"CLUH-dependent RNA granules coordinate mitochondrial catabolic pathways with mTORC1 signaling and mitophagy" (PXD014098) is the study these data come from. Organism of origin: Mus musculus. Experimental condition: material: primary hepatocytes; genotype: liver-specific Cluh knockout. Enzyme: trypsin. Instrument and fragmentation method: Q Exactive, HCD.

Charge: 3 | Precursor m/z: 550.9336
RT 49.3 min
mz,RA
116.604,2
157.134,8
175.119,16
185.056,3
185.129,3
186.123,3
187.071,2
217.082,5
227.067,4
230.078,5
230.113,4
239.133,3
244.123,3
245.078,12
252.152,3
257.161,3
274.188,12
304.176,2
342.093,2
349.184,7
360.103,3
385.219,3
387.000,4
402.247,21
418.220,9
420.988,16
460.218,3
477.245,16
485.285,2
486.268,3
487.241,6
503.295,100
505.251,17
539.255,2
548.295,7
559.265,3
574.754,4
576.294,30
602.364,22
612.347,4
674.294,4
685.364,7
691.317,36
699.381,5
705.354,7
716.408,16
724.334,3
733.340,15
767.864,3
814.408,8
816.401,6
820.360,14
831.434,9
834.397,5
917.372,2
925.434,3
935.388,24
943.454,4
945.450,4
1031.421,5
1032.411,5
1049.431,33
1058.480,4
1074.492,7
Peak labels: y1 (175.119); internal-AN(deam) (187.071); internal-N(deam)E-CO (217.082); internal-N(deam)E-H2O (227.067); internal-DN (230.078); internal-TQ (230.113); b4-H2O^2+ (244.123); internal-N(deam)E (245.078); y4^2+ (252.152); y2-NH3 (257.161); y2 (274.188); b2 (304.176); internal-N(deam)ED-H2O (342.093); internal-N(deam)ED (360.103); y3-NH3 (385.219); y3 (402.247); b3 (418.220); y4-H2O (485.285); y4-NH3 (486.268); b4-H2O (487.241); y4 (503.295); b4 (505.251); a5 (548.295); b5-NH3 (559.265); b10^2+ (574.754); b5 (576.294); y5 (602.364); b6-NH3 (674.294); b6 (691.317); y6-NH3 (699.381); y6 (716.408); y7-NH3 (814.408); b7 (820.360); y7 (831.434); b8-H2O (917.372); b8 (935.388); y8-NH3 (943.454); b9-H2O (1031.421); b9-NH3 (1032.411); b9 (1049.431); y9-NH3 (1058.480)
Likeliest peptide: RFNSAN(deam)EDNVTQVR 99%
Modified residues: deamidation on N6; Formula: C67H107N23O26; Precursor error: +1.9 ppm; Bond coverage: 12 of 13; Organism: Mus musculus